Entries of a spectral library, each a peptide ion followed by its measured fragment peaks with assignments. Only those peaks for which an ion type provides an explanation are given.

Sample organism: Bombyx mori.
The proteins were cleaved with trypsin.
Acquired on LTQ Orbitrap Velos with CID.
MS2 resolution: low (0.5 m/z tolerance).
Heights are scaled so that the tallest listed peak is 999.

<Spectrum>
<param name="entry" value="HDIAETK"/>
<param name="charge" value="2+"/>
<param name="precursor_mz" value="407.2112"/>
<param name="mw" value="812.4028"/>
<mz>129.13 147.20 230.20 235.23 248.23 253.27 366.37 437.34 438.40 448.37 538.42 561.37 562.41 566.28 567.34 649.48 667.50 668.53 676.46 677.60</mz>
<intensity>84 50 121 26 884 178 57 55 19 56 85 192 58 999 229 43 84 45 263 61</intensity>
<assignment>"y1-H2O" "y1" "y2-H2O" "b2-H2O" "y2" "b2" "b3" "b4" "b4 13C" "y4" "a5" "y5" "y5 13C" "b5" "b5 13C" "b6-H2O" "b6" "b6 13C" "y6" "y6 13C"</assignment>
</Spectrum>
Chance of being right: 99%